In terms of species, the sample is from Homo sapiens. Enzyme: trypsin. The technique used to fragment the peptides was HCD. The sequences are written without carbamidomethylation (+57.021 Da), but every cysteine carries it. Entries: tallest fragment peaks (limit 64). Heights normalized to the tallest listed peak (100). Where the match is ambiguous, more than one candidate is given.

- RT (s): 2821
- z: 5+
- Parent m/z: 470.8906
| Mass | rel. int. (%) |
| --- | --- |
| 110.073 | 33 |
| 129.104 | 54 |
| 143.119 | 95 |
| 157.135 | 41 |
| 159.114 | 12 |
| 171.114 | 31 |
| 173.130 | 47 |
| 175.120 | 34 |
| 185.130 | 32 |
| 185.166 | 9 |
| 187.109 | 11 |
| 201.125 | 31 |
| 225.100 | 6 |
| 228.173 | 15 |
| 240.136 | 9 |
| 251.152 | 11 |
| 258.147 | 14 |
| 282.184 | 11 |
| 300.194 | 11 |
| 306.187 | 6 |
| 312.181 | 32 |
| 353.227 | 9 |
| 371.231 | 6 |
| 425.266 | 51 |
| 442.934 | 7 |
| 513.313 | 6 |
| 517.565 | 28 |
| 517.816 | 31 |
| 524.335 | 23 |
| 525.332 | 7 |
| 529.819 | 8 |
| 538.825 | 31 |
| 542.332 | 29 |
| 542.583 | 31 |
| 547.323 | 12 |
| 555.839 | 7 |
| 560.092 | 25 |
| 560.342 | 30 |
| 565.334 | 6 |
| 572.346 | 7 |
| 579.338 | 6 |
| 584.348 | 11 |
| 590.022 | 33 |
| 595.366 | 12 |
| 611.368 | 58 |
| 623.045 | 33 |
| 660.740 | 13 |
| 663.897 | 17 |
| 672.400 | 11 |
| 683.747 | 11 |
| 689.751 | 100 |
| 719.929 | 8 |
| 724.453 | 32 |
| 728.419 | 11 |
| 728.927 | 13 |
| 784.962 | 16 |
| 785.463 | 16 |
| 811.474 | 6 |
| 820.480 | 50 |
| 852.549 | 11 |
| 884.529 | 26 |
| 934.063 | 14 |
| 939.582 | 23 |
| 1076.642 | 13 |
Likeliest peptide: IAVSIVKALEHLHSKLSVIHR
Chance of being right: 99%
Other possibilities: none
Mass error: +6.7 ppm
Protein: Dual specificity mitogen-activated protein kinase kinase 6 (MAP2K6, P52564)
Measured neutral mass: 2349.417 Da
Peak annotations:
110.073,immonium H
143.119,internal AV-CO
157.135,a2
159.114,internal VS-CO
171.114,internal AV
173.130,internal SI-CO
175.120,y1
185.130,b2
187.109,internal VS
201.125,internal SI
225.100,internal HS
228.173,internal VK
240.136,internal AVS-H2O
251.152,internal HL
258.147,internal AVS
282.184,internal VSI-H2O
300.194,internal VSI
306.187,y5^2
312.181,y2
371.231,b4
425.266,y3
442.934,y11^3
524.335,y4
529.819,y9-H2O^2
538.825,y9^2
547.323,y14^3
590.022,y15^3
595.366,y10^2
611.368,y5
623.045,y16^3
660.740,y17^3
663.897,y11^2
689.751,y18^3
724.453,y6
728.419,y12^2
728.927,y12^2+i
784.962,y13^2
785.463,y13^2+i
811.474,y14-H2O^2
820.480,y14^2
852.549,y7
884.529,y15^2
934.063,y16^2
939.582,y8
1076.642,y9